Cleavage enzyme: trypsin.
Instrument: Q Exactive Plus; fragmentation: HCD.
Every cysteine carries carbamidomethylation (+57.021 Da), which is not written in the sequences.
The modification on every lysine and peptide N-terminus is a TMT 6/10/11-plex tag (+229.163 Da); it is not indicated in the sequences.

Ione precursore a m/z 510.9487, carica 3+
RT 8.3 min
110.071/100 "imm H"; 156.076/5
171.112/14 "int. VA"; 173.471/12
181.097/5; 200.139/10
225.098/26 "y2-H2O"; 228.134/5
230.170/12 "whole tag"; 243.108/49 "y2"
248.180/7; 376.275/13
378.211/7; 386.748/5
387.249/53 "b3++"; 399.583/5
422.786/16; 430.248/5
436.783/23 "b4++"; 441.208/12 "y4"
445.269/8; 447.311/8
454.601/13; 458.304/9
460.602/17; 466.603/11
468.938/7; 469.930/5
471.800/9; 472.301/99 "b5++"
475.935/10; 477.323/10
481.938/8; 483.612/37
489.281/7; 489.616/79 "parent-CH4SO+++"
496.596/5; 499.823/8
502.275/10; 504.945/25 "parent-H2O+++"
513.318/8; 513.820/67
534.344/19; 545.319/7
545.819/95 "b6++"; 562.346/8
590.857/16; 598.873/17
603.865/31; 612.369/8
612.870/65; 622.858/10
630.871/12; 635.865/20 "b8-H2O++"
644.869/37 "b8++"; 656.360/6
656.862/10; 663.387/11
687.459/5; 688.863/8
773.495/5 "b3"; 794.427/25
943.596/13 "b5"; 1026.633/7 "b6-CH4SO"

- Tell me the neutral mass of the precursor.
  M = (m/z − 1.00728) × 3 = 1529.824 Da.

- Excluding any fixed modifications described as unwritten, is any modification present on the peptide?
  Yes, the peptide carries oxidation on M6.

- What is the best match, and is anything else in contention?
  KADVAM(+15.99)PTHS
ID confidence: almost certain